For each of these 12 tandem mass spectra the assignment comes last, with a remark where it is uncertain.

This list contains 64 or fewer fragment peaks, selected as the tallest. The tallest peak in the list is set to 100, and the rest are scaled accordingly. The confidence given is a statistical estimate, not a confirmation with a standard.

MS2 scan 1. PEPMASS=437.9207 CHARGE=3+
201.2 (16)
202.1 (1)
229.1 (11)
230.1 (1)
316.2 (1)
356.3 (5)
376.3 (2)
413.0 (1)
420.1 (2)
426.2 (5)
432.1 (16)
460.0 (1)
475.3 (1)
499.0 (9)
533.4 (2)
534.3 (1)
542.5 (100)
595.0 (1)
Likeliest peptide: DLSDGIHVVK(tmt)
Estimated confidence: secure
Peak annotations: y1 = 376.3, y7^2 = 499.0, y8^2 = 542.5, b2 = 229.1, a2 = 201.2, prec-H2O^3 = 432.1

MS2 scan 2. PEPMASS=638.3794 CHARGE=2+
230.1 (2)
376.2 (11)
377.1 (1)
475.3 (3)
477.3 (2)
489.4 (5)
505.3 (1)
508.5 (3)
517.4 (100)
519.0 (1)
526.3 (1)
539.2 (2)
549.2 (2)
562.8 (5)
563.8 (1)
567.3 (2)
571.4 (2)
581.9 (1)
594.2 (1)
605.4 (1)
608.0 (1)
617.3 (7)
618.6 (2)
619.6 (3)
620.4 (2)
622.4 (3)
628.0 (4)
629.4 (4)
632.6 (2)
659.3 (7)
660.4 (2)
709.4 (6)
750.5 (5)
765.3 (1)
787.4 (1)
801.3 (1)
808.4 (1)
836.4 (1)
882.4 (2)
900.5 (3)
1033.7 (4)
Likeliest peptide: ELPQVSFVK(tmt)
Estimated confidence: secure
Peak annotations: y1 = 376.2, y2 = 475.3, y3 = 622.4, y4 = 709.4, y7 = 1033.7, y7^2 = 517.4, b5 = 567.3, b8 = 900.5, b5-H2O = 549.2, b8-H2O = 882.4, prec-H2O^2 = 629.4, y1 13C = 377.1

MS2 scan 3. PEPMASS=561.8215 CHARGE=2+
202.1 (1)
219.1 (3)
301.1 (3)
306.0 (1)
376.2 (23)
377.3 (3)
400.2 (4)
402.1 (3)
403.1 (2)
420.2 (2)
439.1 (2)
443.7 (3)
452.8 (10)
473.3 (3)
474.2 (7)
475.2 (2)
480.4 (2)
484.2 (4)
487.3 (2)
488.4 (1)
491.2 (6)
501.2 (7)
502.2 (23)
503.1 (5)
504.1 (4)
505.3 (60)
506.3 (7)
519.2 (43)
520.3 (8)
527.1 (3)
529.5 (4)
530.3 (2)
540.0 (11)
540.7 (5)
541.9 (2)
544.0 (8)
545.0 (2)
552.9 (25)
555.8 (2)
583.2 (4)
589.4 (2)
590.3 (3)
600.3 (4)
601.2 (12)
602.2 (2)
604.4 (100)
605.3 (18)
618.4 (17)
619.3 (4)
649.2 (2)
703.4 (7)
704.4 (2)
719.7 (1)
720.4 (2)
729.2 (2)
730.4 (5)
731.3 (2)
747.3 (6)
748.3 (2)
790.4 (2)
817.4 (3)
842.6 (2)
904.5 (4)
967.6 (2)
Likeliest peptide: FASNVVEK(tmt)
Estimated confidence: secure
Peak annotations: y1 = 376.2, y2 = 505.3, y3 = 604.4, y4 = 703.4, y5 = 817.4, y6 = 904.5, y6^2 = 452.8, b2 = 219.1, b4 = 420.2, b5 = 519.2, b6 = 618.4, b7 = 747.3, b4-H2O = 402.1, b5-H2O = 501.2, b5-NH3 = 502.2, b6-H2O = 600.3, b6-NH3 = 601.2, b7-NH3 = 730.4, a5 = 491.2, a6 = 590.3, prec-H2O^2 = 552.9, y1 13C = 377.3, b5-NH3 13C = 503.1, y2 13C = 506.3, b5 13C = 520.3, b6-NH3 13C = 602.2, y3 13C = 605.3, b6 13C = 619.3, y4 13C = 704.4, b7-NH3 13C = 731.3, b7 13C = 748.3

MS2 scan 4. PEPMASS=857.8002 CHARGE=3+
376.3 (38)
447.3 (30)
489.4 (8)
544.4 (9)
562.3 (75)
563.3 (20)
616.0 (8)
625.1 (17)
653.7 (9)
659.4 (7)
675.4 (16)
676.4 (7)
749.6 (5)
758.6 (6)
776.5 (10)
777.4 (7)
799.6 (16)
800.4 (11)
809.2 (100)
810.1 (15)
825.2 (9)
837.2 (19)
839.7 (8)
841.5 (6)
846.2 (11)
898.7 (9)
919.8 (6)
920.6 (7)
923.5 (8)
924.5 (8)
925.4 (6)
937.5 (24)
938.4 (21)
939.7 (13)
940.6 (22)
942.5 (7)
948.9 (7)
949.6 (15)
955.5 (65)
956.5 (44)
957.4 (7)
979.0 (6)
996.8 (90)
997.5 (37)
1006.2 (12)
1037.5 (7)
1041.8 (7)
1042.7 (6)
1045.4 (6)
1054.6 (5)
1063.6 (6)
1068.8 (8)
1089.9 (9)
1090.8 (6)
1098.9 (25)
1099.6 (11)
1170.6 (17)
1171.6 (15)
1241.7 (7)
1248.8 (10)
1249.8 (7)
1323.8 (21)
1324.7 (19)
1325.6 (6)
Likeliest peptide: ASGPGLNTTGVPASLPVEFTIDAK(tmt)
Estimated confidence: probable
Peak annotations: y1 = 376.3, y2 = 447.3, y4 = 675.4, y5 = 776.5, y6 = 923.5, y9 = 1248.8, y9^2 = 625.1, y13^2 = 809.2, y18^2 = 1045.4, b11 = 955.5, b15 = 1323.8, b18^2 = 825.2, b19^2 = 898.7, b23^2 = 1098.9, y3-H2O = 544.4, y5-H2O = 758.6, y23-H2O^2 = 1241.7, b21-H2O^2 = 996.8, b23-H2O^2 = 1089.9, y3 or b13^2 = 562.3, y16^2 or b11-H2O = 937.5, y4 13C = 676.4, b11 13C = 956.5, y9 13C = 1249.8, b15 13C = 1324.7

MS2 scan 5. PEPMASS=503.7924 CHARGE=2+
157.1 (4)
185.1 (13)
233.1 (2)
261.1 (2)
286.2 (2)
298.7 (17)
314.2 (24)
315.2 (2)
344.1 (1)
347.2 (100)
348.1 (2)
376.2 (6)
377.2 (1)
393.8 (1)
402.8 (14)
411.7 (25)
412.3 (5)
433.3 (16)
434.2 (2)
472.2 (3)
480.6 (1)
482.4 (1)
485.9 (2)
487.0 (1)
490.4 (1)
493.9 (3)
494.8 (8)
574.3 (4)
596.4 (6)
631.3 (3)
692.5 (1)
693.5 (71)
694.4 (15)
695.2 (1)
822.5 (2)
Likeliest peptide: LAEPYGK(tmt)
Estimated confidence: secure
Peak annotations: y1 = 376.2, y2 = 433.3, y3 = 596.4, y4 = 693.5, y4^2 = 347.2, y5^2 = 411.7, b2 = 185.1, b3 = 314.2, b5 = 574.3, b6 = 631.3, y5-H2O^2 = 402.8, a2 = 157.1, a3 = 286.2, prec-H2O^2 = 494.8, y1 13C = 377.2, y2 13C = 434.2, y4 13C = 694.4

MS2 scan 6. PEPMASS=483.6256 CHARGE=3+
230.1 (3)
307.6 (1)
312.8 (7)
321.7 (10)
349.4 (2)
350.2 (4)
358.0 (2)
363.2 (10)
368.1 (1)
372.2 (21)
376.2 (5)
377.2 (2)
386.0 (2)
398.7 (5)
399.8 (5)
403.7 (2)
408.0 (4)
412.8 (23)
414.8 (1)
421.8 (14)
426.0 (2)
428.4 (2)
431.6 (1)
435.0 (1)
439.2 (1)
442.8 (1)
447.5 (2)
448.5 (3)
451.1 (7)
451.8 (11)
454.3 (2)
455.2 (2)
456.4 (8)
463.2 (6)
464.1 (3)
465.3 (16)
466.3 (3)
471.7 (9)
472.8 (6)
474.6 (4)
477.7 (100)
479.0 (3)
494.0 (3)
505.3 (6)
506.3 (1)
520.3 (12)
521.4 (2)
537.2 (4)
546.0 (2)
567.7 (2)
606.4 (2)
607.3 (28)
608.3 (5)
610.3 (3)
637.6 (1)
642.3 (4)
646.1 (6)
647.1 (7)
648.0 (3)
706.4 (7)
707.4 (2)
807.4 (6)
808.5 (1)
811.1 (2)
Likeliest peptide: (tmt)-KFHTVSGSK(tmt)
Estimated confidence: favoured
Other candidates: K(tmt)FHTVSGSK(tmt) [outside chance]
These differ only in where the modification sits.
Peak annotations (best match): y1 = 376.2, y2 = 463.2, y3 = 520.3, y4 = 607.3, y5 = 706.4, y6 = 807.4, b2 = 505.3, b3 = 642.3, b3^2 = 321.7, b4^2 = 372.2, b5^2 = 421.8, b6^2 = 465.3, b4-H2O^2 = 363.2, b5-H2O^2 = 412.8, prec-H2O^3 = 477.7, b2 13C = 506.3, y3 13C = 521.4, y4 13C = 608.3, y5 13C = 707.4, y6 13C = 808.5

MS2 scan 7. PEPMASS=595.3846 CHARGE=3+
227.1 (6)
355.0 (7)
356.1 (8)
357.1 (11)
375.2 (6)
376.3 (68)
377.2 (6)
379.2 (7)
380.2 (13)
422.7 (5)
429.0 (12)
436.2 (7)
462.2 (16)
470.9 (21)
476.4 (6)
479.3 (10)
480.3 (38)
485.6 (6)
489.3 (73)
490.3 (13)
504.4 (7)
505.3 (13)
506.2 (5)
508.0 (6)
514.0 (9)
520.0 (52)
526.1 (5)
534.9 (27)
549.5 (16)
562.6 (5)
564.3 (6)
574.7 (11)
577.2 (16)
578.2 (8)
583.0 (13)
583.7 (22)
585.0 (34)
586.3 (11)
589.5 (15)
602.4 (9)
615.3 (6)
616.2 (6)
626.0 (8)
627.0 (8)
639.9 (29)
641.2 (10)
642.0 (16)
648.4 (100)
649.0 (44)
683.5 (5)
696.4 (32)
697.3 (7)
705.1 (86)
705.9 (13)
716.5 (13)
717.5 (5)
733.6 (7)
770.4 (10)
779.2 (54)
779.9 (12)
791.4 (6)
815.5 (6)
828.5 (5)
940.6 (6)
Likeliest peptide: K(tmt)EGLLGLQNLLK(tmt)
Estimated confidence: probable
Peak annotations: y1 = 376.3, y2 = 489.3, y3 = 602.4, y4 = 716.5, y5^2 = 422.7, y6^2 = 479.3, y7^2 = 508.0, y8^2 = 564.3, b5 = 770.4, b7 = 940.6, b7^2 = 470.9, b8^2 = 534.9, b10^2 = 648.4, b11^2 = 705.1, b9-H2O^2 = 583.0, prec-H2O^3 = 589.5, y1 13C = 377.2, y2 13C = 490.3, y4 13C = 717.5

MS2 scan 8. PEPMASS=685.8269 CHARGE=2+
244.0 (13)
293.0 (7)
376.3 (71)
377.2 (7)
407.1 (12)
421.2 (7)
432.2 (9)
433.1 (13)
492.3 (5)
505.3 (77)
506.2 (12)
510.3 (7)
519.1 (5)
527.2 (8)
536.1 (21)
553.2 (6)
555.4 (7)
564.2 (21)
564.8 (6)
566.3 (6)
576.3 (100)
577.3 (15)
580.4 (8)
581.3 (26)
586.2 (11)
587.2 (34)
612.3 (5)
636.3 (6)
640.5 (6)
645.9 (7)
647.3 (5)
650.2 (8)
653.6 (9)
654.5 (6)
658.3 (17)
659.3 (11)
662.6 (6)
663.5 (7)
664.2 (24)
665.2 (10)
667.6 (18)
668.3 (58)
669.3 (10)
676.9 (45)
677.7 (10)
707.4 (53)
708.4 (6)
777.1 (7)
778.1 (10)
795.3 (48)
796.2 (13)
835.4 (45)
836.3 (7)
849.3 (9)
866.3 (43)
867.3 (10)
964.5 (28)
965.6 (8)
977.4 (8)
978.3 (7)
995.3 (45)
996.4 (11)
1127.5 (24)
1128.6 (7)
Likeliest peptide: DQYEQMAEK(tmt)
Estimated confidence: secure
Peak annotations: y1 = 376.3, y2 = 505.3, y3 = 576.3, y4 = 707.4, y5 = 835.4, y6 = 964.5, y7 = 1127.5, y7^2 = 564.2, b2 = 244.0, b3 = 407.1, b4 = 536.1, b5 = 664.2, b6 = 795.3, b7 = 866.3, b8 = 995.3, b4-NH3 = 519.1, b6-NH3 = 778.1, b7-NH3 = 849.3, b8-H2O = 977.4, a5 = 636.3, prec-H2O^2 = 676.9, y1 13C = 377.2, y2 13C = 506.2, y3 13C = 577.3, b5 13C = 665.2, y4 13C = 708.4, b6 13C = 796.2, y5 13C = 836.3, b7 13C = 867.3, y6 13C = 965.6, b8 13C = 996.4, y7 13C = 1128.6

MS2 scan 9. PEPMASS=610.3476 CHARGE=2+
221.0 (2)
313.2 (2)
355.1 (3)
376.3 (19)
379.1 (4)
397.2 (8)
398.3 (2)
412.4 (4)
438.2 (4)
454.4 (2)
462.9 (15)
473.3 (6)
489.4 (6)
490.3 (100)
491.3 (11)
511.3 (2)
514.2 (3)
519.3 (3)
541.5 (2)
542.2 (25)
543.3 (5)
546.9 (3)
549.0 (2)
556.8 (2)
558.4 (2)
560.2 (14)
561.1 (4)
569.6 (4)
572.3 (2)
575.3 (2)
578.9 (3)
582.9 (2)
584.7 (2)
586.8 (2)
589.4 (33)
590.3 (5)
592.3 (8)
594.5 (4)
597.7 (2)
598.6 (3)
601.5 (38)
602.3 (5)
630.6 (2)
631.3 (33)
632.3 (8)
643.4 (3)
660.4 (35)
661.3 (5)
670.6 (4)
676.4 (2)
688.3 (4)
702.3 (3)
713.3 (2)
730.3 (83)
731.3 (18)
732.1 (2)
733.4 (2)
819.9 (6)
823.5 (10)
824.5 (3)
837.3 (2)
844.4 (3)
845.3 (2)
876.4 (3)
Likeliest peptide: FPVTDAVNK(tmt)
Estimated confidence: secure
Peak annotations: y1 = 376.3, y2 = 490.3, y3 = 589.4, y4 = 660.4, y6 = 876.4, b5 = 560.2, b6 = 631.3, b7 = 730.3, b8 = 844.4, y2-NH3 = 473.3, y4-NH3 = 643.4, b5-H2O = 542.2, prec-H2O^2 = 601.5, y2 13C = 491.3, b5-H2O 13C = 543.3, b5 13C = 561.1, y3 13C = 590.3, b6 13C = 632.3, y4 13C = 661.3, b7 13C = 731.3, b8 13C = 845.3

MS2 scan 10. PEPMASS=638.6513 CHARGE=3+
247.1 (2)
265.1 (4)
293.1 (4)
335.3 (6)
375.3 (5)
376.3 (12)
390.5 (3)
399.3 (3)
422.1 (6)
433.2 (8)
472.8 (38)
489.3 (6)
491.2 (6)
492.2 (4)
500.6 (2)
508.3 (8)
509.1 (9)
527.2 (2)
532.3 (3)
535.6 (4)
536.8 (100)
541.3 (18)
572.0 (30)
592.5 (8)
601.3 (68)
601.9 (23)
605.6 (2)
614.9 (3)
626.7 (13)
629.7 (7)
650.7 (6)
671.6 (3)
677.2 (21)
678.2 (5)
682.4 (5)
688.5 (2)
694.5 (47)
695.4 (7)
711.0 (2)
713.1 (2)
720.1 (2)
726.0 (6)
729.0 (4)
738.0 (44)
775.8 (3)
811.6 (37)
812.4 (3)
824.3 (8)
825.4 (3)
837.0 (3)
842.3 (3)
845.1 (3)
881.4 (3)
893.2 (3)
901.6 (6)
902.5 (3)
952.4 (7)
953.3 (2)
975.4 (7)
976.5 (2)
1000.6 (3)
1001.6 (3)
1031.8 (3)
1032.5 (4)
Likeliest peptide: EYFSWEGAFQHVGK(tmt)
Estimated confidence: secure
Peak annotations: y1 = 376.3, y2 = 433.2, y3 = 532.3, y6^2 = 472.8, y7^2 = 508.3, y8^2 = 536.8, y9^2 = 601.3, y10^2 = 694.5, y11^2 = 738.0, y12^2 = 811.6, y12^3 = 541.3, b2 = 293.1, b4 = 527.2, b6 = 842.3, b4-H2O = 509.1, b6-H2O = 824.3, a2 = 265.1, b6-H2O 13C = 825.4

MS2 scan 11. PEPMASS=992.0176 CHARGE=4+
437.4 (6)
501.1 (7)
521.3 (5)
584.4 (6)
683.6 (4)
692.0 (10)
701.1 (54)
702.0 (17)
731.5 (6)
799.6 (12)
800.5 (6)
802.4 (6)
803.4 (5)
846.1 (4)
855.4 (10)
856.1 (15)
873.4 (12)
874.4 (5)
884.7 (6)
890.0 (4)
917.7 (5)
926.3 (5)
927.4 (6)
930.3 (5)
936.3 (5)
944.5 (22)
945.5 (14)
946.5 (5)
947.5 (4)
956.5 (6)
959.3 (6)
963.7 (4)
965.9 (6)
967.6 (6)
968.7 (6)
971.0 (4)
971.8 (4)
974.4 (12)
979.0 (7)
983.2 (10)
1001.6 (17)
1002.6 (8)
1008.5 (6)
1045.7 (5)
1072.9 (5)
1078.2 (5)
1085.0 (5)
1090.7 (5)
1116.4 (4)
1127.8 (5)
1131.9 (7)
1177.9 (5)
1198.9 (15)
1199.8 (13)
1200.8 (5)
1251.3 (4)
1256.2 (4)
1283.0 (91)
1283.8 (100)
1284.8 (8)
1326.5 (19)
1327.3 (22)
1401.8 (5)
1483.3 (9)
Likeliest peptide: (tmt)-GSFPLAAAGPSQSPAPPLPEEDRM(ox)DLNPSFLGIALR selected as M+1
Estimated confidence: probable
Peak annotations: y21^2 = 1198.9, y21^3 = 799.6, y23^2 = 1283.0, y24^2 = 1326.5, b3 = 521.3, b5 = 731.5, b6 = 802.4, b7 = 873.4, b8 = 944.5, b9 = 1001.6, b13^2 = 701.1, b7-H2O or y23^3 = 855.4, b7 13C = 874.4, b8 13C = 945.5, b9 13C = 1002.6

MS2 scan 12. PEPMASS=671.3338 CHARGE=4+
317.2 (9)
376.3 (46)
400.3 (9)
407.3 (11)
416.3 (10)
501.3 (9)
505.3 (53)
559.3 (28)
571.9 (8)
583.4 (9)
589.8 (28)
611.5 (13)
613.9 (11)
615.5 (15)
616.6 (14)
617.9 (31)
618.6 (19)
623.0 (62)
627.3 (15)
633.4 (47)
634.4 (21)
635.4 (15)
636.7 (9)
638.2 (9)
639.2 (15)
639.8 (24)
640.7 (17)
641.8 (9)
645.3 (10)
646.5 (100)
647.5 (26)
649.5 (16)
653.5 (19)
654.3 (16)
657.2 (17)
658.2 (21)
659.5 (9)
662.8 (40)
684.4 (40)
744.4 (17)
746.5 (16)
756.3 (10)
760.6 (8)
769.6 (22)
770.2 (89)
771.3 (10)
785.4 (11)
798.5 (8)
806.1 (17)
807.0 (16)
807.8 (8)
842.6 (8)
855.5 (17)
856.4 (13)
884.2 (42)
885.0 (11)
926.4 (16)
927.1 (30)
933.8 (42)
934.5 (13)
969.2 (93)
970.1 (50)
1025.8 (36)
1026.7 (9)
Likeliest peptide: HIDC(cam)AHVYQNENEVGVAIQEK(tmt)
Estimated confidence: probable
Peak annotations: y1 = 376.3, y2 = 505.3, y3 = 633.4, y4 = 746.5, b11^2 = 684.4, b13^2 = 806.1, b14^2 = 855.5, b15^2 = 884.2, b16^2 = 933.8, b16^3 = 623.0, b17^2 = 969.2, b17^3 = 646.5, b18^2 = 1025.8, y3 13C = 634.4

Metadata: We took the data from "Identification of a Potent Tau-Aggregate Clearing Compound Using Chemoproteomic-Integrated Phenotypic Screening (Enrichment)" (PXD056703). Sample origin: Homo sapiens. Conditions of this sample: strain: SH-SY5Y; material: cell lysate; extract: streptavidin enrichment of probe-labelled proteins. The protease used was trypsin. Instrument: Orbitrap Fusion Lumos; fragmentation: CID. Fragments were measured at unit resolution, so match them within 0.5 m/z.